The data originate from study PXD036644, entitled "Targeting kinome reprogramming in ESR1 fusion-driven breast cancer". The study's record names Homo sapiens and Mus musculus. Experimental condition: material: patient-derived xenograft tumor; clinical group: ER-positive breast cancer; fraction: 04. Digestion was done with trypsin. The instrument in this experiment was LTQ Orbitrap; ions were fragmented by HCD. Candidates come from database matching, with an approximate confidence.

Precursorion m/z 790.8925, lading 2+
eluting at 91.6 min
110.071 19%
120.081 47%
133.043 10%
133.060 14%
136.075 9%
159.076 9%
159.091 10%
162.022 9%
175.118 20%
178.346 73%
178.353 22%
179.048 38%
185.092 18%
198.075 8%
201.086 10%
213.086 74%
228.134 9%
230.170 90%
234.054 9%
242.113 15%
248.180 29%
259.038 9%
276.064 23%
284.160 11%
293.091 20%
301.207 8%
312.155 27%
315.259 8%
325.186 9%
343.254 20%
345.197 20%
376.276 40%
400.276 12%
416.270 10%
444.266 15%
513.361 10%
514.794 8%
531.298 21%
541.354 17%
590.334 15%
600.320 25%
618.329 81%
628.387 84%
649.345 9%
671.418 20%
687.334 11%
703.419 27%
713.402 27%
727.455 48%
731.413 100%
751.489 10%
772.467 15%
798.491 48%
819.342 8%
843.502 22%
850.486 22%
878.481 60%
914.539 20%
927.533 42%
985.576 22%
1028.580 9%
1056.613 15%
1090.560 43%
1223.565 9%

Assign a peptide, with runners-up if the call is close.
(tmt)-DVSSLFPDVVNC(cam) (confident, 99%)

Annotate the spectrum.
{"y1": 179.048, "y2": 293.091, "b1": 345.197, "b2": 444.266, "b3": 531.298, "b4": 618.329, "b5": 731.413, "b6": 878.481, "b8": 1090.560, "y2-NH3": 276.064, "b4-H2O": 600.320, "b5-H2O": 713.402, "a2": 416.270, "a4": 590.334, "a5": 703.419, "a6": 850.486, "internal-PDV": 312.155, "imm F": 120.081, "imm C(cam)": 133.043, "whole tag": 230.170}

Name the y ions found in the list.
y1 and y2.

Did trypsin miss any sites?
Zero missed sites.